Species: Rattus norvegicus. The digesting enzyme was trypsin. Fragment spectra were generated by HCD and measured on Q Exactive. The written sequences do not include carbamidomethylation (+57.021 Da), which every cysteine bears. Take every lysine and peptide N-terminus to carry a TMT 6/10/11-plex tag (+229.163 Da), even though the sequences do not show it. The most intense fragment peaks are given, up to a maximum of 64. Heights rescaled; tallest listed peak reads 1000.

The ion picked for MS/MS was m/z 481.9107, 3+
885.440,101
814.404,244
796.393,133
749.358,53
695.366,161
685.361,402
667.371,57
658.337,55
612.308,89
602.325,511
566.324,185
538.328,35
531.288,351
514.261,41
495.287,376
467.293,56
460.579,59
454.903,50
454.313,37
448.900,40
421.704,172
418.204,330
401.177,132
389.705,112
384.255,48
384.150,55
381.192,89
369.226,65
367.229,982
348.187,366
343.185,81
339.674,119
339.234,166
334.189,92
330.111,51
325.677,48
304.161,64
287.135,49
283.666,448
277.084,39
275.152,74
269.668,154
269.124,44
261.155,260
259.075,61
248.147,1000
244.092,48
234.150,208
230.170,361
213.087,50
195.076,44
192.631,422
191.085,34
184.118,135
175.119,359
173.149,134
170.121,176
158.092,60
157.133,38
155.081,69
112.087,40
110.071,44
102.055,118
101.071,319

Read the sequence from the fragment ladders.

In neutral form, the 3+ precursor at m/z 481.9107 has a mass of 1442.710 Da.

Series: y; read from: C-terminus; start: water plus a proton (19.018):
y1 175.119: +156.101 = R
y2 304.161: +129.042 = E
y3 418.204: +114.043 = N
y4 531.288: +113.084 = L/I
y5 602.325: +71.037 = A
y6 749.358: +147.033 = M(+15.99)
MH+ - last y ion: 694.36 = a gap that this step does not resolve

The b series goes from the N-terminus, and its starting value is a proton (1.007):
b1 367.229: +366.222 = H with the terminal +229.16
b2 495.287: +128.058 = Q
b3 566.324: +71.037 = A
b4 695.366: +129.042 = E

HQAEM(+15.99)ALNER, calculated mass 1442.714 Da, is the peptide that was matched. Note that the steps do not separate L from I.

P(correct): 99%
Explained peaks: imm(Q) at 101.071, imm(E) at 102.055, imm(H) at 110.071, imm(R-NH3) at 112.087, y1-NH3 at 158.092, y1 at 175.119, b1^2 at 184.118, whole tag at 230.170, internal NE at 244.092, b2^2 at 248.147, internal EM(+15.99)-H2O at 259.075, b3-NH3^2 at 275.152, internal EM(+15.99) at 277.084, b3^2 at 283.666, y2-NH3 at 287.135, y2 at 304.161, a1 at 339.234, b4-NH3^2 at 339.674, b4^2 at 348.187, b1 at 367.229, y3-NH3 at 401.177, y3 at 418.204, b5^2 at 421.704, precursor-CH4SO^3 at 460.579, a2 at 467.293, b2 at 495.287, y4-NH3 at 514.261, y4 at 531.288, a3 at 538.328, b3 at 566.324, y5 at 602.325, a4 at 667.371, y6-CH4SO at 685.361, b4 at 695.366, y6 at 749.358, y7-CH4SO at 814.404, y8-CH4SO at 885.440